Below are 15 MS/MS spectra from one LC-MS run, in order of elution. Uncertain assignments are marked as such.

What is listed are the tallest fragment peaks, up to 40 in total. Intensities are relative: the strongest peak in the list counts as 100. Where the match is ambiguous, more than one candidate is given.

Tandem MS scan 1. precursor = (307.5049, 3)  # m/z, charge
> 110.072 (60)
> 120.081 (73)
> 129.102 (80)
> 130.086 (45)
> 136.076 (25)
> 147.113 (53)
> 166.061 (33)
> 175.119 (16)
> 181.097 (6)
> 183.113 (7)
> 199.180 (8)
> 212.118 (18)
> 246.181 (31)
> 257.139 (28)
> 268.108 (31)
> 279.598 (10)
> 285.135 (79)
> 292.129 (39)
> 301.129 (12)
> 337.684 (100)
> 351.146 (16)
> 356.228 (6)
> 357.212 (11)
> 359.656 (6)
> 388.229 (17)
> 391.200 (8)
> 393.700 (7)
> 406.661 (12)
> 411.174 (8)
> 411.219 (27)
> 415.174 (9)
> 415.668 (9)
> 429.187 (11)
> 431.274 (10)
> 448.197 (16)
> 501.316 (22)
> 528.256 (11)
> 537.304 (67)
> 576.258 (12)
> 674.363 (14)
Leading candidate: VFHYQVK (0.99)
Precursor error: +1.4 ppm; Intensity explained: 77%; Observed mass: 919.493 Da
Peak annotations: 110.072 = immonium H, 120.081 = immonium F, 129.102 = y1-H2O, 130.086 = y1-NH3, 136.076 = immonium Y, 147.113 = y1, 246.181 = y2, 257.139 = int FH-CO, 285.135 = int FH, 292.129 = int YQ, 301.129 = int HY, 337.684 = y5++, 356.228 = y3-H2O, 357.212 = y3-NH3, 391.200 = int YQV, 411.219 = y6++, 429.187 = int HYQ, 448.197 = int FHY, 528.256 = int HYQV, 537.304 = y4, 576.258 = int FHYQ, 674.363 = y5

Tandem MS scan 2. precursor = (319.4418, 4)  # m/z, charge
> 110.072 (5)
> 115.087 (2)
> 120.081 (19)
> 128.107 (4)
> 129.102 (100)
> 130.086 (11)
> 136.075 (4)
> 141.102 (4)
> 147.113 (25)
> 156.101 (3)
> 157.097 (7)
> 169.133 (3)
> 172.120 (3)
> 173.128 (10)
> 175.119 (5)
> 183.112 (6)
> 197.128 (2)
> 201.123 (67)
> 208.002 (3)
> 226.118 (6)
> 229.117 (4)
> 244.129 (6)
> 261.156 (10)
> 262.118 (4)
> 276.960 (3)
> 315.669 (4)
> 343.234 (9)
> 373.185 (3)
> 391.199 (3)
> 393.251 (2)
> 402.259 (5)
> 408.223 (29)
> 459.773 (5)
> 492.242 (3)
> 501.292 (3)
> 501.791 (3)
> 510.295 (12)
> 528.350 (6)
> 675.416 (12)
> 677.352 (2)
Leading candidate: GVVTDKFGKPVK (0.99)
Precursor error: -1.0 ppm; Intensity explained: 77%; Observed mass: 1273.738 Da
Peak annotations: 120.081 = immonium F, 129.102 = a2, 130.086 = y1-NH3, 147.113 = y1, 157.097 = b2, 169.133 = int PV-CO, 172.120 = y3++, 173.128 = int VT-CO, 183.112 = int VT-H2O, 197.128 = int PV, 201.123 = int VT, 244.129 = int DK, 343.234 = y3, 391.199 = int DKF, 402.259 = y7++, 459.773 = y8++, 492.242 = int TDKF, 501.292 = y9-H2O++, 501.791 = y9-H2O++ 13C, 510.295 = y9++, 528.350 = y5, 675.416 = y6

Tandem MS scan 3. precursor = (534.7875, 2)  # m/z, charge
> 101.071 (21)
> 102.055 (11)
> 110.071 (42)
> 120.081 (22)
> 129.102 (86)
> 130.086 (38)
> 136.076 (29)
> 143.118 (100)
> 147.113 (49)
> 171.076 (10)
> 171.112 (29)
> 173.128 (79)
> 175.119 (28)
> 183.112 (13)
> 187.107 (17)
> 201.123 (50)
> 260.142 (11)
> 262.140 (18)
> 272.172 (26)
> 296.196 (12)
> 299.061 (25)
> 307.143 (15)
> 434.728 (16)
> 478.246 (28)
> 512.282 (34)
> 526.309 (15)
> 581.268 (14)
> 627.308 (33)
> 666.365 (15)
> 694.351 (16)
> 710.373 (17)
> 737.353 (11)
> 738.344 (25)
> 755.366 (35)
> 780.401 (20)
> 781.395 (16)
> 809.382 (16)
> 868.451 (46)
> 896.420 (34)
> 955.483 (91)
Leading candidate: ISLQDHLDK (0.99)
Precursor error: -0.6 ppm; Intensity explained: 61%; Observed mass: 1067.560 Da
Peak annotations: 101.071 = immonium Q, 110.071 = immonium H, 129.102 = y1-H2O, 130.086 = y1-NH3, 147.113 = y1, 173.128 = a2, 183.112 = b2-H2O, 201.123 = b2, 262.140 = y2, 296.196 = b3-H2O, 434.728 = y7++, 478.246 = y8++, 512.282 = y4, 627.308 = y5, 694.351 = b6, 737.353 = y6-H2O, 738.344 = y6-NH3, 755.366 = y6, 868.451 = y7, 955.483 = y8

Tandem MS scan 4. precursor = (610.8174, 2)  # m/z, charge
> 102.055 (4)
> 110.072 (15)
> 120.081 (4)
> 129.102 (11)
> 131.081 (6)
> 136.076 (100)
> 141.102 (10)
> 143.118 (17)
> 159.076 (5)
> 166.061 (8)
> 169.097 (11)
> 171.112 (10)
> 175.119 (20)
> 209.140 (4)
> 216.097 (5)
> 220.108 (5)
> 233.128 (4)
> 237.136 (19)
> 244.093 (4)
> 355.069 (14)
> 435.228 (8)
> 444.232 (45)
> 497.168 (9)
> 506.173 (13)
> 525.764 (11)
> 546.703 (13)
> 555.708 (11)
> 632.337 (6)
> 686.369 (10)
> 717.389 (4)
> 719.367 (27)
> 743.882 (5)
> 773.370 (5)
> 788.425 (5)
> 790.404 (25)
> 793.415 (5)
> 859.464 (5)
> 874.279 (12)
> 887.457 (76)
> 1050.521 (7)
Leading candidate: GIYPASTQLDR (0.99)
Precursor error: +0.4 ppm; Intensity explained: 67%; Observed mass: 1219.620 Da
Peak annotations: 131.081 = int AS-CO, 136.076 = immonium Y, 141.102 = int PA-CO, 143.118 = a2, 159.076 = int AS, 169.097 = int PA, 171.112 = b2, 175.119 = y1, 435.228 = y8-H2O++, 444.232 = y8++, 525.764 = y9++, 632.337 = y5, 719.367 = y6, 773.370 = y7-NH3, 790.404 = y7, 887.457 = y8, 1050.521 = y9

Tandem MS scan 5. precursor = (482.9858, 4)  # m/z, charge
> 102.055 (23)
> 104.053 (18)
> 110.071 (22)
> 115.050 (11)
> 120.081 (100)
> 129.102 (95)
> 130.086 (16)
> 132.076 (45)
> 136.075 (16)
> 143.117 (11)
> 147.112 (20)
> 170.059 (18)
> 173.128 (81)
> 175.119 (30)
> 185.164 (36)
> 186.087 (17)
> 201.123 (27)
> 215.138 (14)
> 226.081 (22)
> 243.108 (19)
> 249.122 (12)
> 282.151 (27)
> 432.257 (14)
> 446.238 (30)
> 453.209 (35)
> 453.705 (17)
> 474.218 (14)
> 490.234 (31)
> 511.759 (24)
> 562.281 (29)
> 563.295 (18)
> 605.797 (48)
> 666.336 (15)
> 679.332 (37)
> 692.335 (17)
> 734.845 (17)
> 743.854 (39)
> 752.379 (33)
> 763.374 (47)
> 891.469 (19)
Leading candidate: NQSLEFSTMKAEMKER (0.99)
Precursor error: +0.5 ppm; Intensity explained: 59%; Observed mass: 1927.914 Da
Peak annotations: 102.055 = immonium E, 104.053 = immonium M, 120.081 = immonium F, 173.128 = int SL-CO, 175.119 = y1, 201.123 = int SL, 226.081 = b2-NH3, 243.108 = b2, 282.151 = y4++, 432.257 = y3, 446.238 = y7++, 511.759 = y8++, 562.281 = y9++, 563.295 = y4, 605.797 = y10++, 679.332 = y11++, 692.335 = y5, 734.845 = y12-H2O++, 743.854 = y12++, 763.374 = y6, 891.469 = y7

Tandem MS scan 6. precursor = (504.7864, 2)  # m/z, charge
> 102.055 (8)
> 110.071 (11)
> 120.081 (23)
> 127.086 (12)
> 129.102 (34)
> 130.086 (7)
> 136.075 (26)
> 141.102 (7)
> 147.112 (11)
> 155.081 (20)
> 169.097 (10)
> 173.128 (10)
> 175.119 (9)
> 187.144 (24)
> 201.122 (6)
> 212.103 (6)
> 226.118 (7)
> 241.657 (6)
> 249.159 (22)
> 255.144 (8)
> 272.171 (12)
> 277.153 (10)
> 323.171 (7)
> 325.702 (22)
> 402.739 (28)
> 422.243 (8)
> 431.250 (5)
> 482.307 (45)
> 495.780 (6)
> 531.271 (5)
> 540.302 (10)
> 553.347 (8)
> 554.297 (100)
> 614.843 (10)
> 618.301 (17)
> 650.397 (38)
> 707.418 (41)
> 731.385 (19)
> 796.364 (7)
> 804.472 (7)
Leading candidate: FGPGPAPIPR (0.99)
Precursor error: +3.0 ppm; Intensity explained: 41%; Observed mass: 1007.558 Da
Peak annotations: 120.081 = immonium F, 175.119 = y1, 212.103 = int GPG, 226.118 = int GPA, 255.144 = y2-NH3, 272.171 = y2, 323.171 = int PGPA, 325.702 = y6++, 402.739 = y8++, 431.250 = y9++, 482.307 = y4, 495.780 = p-H2O++, 553.347 = y5, 650.397 = y6, 707.418 = y7, 804.472 = y8

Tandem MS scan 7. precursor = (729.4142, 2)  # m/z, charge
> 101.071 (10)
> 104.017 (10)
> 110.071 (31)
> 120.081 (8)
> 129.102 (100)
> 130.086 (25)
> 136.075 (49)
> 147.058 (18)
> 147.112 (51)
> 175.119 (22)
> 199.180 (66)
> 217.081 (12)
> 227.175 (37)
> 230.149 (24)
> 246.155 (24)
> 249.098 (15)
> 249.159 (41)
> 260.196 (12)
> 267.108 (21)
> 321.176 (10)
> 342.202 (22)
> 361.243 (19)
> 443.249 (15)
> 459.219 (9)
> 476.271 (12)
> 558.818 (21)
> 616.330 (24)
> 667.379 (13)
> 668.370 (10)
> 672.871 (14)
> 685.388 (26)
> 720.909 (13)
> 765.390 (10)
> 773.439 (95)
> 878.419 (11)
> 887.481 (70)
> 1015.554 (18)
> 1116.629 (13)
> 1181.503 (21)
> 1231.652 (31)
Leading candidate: LLDTKNPSLDTIK (0.99)
Precursor error: +0.1 ppm; Intensity explained: 67%; Observed mass: 1456.814 Da
Peak annotations: 129.102 = y1-H2O, 130.086 = y1-NH3, 147.112 = y1, 199.180 = a2, 217.081 = int DT, 227.175 = b2, 230.149 = int TK, 260.196 = y2, 342.202 = b3, 361.243 = y3, 443.249 = b4, 459.219 = int DTKN, 476.271 = y4, 558.818 = y10++, 616.330 = y11++, 667.379 = b6-H2O, 672.871 = y12++, 685.388 = b6, 773.439 = y7, 887.481 = y8, 1116.629 = y10, 1231.652 = y11

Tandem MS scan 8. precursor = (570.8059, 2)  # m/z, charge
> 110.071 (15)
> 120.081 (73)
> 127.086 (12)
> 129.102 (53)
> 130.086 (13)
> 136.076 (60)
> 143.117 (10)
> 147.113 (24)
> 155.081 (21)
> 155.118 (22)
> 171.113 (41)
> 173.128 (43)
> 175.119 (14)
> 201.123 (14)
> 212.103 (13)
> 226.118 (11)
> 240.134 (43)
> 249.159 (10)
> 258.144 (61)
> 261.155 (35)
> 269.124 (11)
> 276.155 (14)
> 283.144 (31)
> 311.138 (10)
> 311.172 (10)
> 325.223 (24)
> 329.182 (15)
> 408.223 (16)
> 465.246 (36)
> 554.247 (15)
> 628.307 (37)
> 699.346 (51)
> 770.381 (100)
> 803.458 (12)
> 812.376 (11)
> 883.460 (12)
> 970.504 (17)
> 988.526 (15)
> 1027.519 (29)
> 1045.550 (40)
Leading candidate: LGSIAAYGFNK (0.99)
Precursor error: -0.2 ppm; Intensity explained: 72%; Observed mass: 1139.597 Da
Peak annotations: 120.081 = immonium F, 129.102 = y1-H2O, 130.086 = y1-NH3, 136.076 = immonium Y, 143.117 = a2, 147.113 = y1, 171.113 = b2, 173.128 = int SI-CO, 201.123 = int SI, 240.134 = b3-H2O, 258.144 = b3, 261.155 = y2, 329.182 = int GSIA, 408.223 = y3, 465.246 = y4, 628.307 = y5, 699.346 = y6, 770.381 = y7, 883.460 = y8, 970.504 = y9, 1027.519 = y10

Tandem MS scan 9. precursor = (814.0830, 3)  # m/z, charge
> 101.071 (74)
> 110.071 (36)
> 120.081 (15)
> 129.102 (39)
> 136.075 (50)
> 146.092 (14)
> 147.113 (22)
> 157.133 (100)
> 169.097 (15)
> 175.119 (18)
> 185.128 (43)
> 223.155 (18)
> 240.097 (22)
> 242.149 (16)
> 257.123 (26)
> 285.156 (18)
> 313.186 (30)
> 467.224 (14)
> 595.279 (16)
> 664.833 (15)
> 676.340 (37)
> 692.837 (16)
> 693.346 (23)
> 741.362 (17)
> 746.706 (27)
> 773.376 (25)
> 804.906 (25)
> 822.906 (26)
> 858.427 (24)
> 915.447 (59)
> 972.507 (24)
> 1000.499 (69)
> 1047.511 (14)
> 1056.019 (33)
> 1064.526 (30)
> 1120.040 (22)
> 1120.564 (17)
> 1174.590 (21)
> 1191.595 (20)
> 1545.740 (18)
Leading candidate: AIQQGINAVNQEAMNNAQRIEK (0.90)
Precursor error: -0.7 ppm; Intensity explained: 62%; Observed mass: 2439.227 Da
Peak annotations: 101.071 = immonium Q, 129.102 = y1-H2O, 147.113 = y1, 157.133 = a2, 185.128 = b2, 242.149 = int IQ, 257.123 = int QQ, 285.156 = int GIN, 313.186 = b3, 773.376 = y13++, 822.906 = y14++, 858.427 = y15++, 915.447 = y16++, 1000.499 = y18++, 1056.019 = y19-NH3++, 1064.526 = y19++, 1120.040 = y20-NH3++, 1120.564 = b11-NH3, 1174.590 = y10, 1545.740 = y13

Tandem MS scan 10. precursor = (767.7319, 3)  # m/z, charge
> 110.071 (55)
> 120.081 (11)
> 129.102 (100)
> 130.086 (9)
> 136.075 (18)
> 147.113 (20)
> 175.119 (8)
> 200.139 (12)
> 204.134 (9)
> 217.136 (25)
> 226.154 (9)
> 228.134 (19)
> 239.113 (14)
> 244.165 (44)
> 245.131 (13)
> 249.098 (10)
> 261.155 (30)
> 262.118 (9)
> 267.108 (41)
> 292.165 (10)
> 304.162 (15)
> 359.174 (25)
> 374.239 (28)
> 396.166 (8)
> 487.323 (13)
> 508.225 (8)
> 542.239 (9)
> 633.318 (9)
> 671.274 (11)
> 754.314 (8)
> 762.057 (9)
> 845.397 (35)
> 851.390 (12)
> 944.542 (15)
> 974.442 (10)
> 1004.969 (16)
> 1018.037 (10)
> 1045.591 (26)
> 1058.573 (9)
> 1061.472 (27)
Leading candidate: HEFQETKDQLTTENIILGGK (0.99)
Precursor error: +3.9 ppm; Intensity explained: 69%; Observed mass: 2300.174 Da
Peak annotations: 110.071 = immonium H, 120.081 = immonium F, 129.102 = y1-H2O, 130.086 = y1-NH3, 147.113 = y1, 200.139 = int NI-CO, 204.134 = y2, 228.134 = int NI, 239.113 = a2, 244.165 = y5++, 249.098 = b2-H2O, 261.155 = y3, 267.108 = b2, 374.239 = y4, 396.166 = b3-H2O, 487.323 = y5, 508.225 = b8++, 542.239 = b4, 671.274 = b5, 754.314 = b6-H2O, 762.057 = p-NH3+++, 851.390 = b14++, 944.542 = y9, 1018.037 = y18++, 1045.591 = y10

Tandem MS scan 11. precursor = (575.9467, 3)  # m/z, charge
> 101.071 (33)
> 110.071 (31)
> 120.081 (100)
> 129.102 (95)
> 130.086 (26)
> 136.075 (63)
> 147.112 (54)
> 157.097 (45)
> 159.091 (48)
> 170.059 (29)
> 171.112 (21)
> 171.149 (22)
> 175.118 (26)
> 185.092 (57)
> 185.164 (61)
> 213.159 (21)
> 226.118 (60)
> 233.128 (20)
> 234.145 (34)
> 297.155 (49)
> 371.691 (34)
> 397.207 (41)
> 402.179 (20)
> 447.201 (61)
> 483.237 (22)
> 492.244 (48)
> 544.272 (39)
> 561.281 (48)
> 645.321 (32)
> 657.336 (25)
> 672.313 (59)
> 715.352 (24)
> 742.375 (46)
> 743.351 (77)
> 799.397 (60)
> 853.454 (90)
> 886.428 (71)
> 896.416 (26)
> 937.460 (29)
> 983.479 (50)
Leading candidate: WPYPQAPSGPTFYSK (0.99)
Precursor error: -0.9 ppm; Intensity explained: 74%; Observed mass: 1724.818 Da
Peak annotations: 101.071 = immonium Q, 120.081 = immonium F, 129.102 = y1-H2O, 130.086 = y1-NH3, 136.075 = immonium Y, 147.112 = y1, 157.097 = int PS-CO, 159.091 = immonium W, 185.092 = int PS, 226.118 = int PQ, 234.145 = y2, 297.155 = int PQA, 371.691 = y6++, 397.207 = y3, 447.201 = b3, 483.237 = y9-H2O++, 492.244 = y9++, 544.272 = y4, 645.321 = y5, 672.313 = b5, 715.352 = a6, 742.375 = y6, 743.351 = b6, 799.397 = y7, 886.428 = y8, 983.479 = y9

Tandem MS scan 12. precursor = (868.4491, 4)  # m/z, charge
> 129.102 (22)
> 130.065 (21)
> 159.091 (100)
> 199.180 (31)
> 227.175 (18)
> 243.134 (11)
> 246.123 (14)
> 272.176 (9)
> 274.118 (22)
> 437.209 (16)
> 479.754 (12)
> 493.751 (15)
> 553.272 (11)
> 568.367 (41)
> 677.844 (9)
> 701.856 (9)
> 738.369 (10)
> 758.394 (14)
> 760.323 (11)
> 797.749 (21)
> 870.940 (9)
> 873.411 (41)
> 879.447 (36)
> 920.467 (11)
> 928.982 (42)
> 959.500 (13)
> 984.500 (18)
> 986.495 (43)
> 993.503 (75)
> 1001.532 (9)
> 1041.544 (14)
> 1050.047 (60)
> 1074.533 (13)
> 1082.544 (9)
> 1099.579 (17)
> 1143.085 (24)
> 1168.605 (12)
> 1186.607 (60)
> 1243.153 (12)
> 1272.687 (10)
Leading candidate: ILDKC[+57.0215]NELLSWLEVNQLAEKDEFDHKRK (0.99)
Precursor error: +0.3 ppm; Intensity explained: 86%; Observed mass: 3469.767 Da
Peak annotations: 129.102 = y1-H2O, 159.091 = immonium W, 199.180 = a2, 227.175 = b2, 243.134 = int EL, 246.123 = int SW-CO, 274.118 = int SW, 437.209 = b7++, 493.751 = b8++, 568.367 = y4, 677.844 = b11-H2O++, 701.856 = y11++, 758.394 = y12++, 870.940 = y14-NH3++, 873.411 = b7, 879.447 = y14++, 920.467 = y15-NH3++, 928.982 = y15++, 959.500 = y7, 984.500 = y16-H2O++, 986.495 = b8, 993.503 = y16++, 1050.047 = y17++, 1074.533 = y8, 1082.544 = b9-NH3, 1099.579 = b9, 1143.085 = y18++, 1168.605 = b10-H2O, 1186.607 = b10, 1243.153 = y20++

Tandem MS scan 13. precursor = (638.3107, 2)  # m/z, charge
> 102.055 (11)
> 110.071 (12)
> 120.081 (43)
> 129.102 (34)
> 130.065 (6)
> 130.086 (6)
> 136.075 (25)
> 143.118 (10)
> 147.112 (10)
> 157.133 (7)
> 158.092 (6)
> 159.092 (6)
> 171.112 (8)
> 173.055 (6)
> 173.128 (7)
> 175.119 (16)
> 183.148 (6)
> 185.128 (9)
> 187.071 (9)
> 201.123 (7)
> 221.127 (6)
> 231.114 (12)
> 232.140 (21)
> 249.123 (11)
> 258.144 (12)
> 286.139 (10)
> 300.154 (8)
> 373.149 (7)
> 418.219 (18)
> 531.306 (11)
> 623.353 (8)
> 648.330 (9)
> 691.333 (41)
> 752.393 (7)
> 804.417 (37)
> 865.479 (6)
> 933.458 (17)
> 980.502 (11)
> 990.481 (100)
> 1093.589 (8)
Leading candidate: DGIGEIC[+57.0215]LWGR (0.99)
Precursor error: -0.7 ppm; Intensity explained: 58%; Observed mass: 1274.607 Da
Peak annotations: 102.055 = immonium E, 143.118 = int GI-CO, 158.092 = y1-NH3, 159.092 = immonium W, 171.112 = int GI, 173.055 = b2, 175.119 = y1, 187.071 = int GE, 232.140 = y2, 258.144 = a3, 286.139 = b3, 300.154 = int IGE, 418.219 = y3, 531.306 = y4, 691.333 = y5, 804.417 = y6, 933.458 = y7, 990.481 = y8

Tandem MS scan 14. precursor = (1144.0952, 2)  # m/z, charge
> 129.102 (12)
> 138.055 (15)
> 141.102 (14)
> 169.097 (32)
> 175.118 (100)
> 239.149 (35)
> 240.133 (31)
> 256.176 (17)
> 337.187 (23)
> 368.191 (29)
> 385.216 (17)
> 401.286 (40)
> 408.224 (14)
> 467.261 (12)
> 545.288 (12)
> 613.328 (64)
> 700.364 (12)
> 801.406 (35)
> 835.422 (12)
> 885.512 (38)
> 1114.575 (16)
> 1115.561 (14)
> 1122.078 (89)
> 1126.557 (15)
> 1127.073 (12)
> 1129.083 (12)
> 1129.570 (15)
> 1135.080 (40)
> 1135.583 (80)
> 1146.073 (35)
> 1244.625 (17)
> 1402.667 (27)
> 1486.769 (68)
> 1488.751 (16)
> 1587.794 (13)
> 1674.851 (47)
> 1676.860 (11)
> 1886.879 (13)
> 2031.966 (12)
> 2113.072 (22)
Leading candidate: VREVESTPMIMENIQELIR (0.90)
Precursor error: +2.0 ppm; Intensity explained: 61%; Observed mass: 2286.176 Da
Peak annotations: 175.118 = y1, 239.149 = b2-NH3, 256.176 = b2, 368.191 = b3-NH3, 385.216 = b3, 401.286 = y3, 467.261 = b4-NH3, 613.328 = b5, 700.364 = b6, 801.406 = b7, 885.512 = y7, 1135.080 = p-H2O++, 1135.583 = p-NH3++, 1402.667 = b12, 1486.769 = y12, 1674.851 = y14, 1886.879 = b16, 2113.072 = b18

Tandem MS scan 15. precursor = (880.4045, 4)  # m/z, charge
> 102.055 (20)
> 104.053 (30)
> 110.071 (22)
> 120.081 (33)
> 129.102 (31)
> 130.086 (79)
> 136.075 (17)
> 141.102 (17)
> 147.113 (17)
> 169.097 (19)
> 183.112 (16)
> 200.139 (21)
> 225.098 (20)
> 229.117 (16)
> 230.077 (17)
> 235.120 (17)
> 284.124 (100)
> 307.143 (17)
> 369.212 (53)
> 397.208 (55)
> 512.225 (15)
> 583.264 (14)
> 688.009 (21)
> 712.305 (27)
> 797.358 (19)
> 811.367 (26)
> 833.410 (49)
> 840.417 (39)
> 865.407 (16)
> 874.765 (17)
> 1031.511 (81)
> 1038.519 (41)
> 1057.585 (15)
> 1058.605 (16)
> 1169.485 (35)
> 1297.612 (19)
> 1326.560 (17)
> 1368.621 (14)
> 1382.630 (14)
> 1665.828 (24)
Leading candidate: [+42.0106]-SHC[+57.0215]IAEVENDEMPADLPSLAADFVESKDVC[+57.0215]K (0.60)
Observed mass: 3517.589 Da
Peak annotations: 102.055 = a1, 104.053 = immonium M, 110.071 = immonium H, 120.081 = immonium F, 129.102 = y1-H2O, 130.086 = y1-NH3, 147.113 = y1, 284.124 = int PAD, 307.143 = y2, 369.212 = int PSLA, 397.208 = int PADL, 688.009 = y19+++, 833.410 = y15++, 865.407 = y7, 1031.511 = y19++, 1297.612 = y11

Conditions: Biological source: Homo sapiens. Recorded for this sample: material: ejaculated spermatozoa. The proteins had been digested by trypsin. MS/MS fragmentation: HCD.